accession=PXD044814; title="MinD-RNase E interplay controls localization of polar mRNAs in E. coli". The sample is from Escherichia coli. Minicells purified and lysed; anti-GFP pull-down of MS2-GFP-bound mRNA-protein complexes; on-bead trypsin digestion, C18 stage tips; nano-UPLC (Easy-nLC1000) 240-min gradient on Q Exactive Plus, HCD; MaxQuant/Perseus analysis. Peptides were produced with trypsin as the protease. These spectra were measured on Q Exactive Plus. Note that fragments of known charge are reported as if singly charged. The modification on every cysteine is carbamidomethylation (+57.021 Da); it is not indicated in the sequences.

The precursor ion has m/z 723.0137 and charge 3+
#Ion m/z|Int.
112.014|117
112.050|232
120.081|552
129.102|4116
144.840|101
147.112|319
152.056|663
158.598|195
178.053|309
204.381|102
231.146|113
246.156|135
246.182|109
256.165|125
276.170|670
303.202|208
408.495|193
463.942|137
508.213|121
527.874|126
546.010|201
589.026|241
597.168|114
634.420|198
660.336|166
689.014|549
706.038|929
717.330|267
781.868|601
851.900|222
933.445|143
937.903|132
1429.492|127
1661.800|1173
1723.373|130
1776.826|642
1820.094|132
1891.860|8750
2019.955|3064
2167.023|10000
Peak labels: 147.112 y1+, 246.182 y2+, 303.202 y3+, 660.336 y12++, 781.868 y14++, 1661.800 y15+, 1776.826 y16+, 1891.860 y17+, 2019.955 y18+, 276.170 b2+, 129.102 y1-H2O+, 717.330 parent-NH3+++, 2167.023 parent+, 120.081 F immonium
Putative IDs: {"FKDDVNEVRNGMECGIGVK": 0.99}
PTMs: only the fixed ones
Molecular formula: C90H147N27O31S2
Matched intensity: 84%
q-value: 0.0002
Protein: Translation initiation factor IF-2 (infB, P0A706)
Organism: Escherichia coli
Precursor neutral mass: 2166.019 Da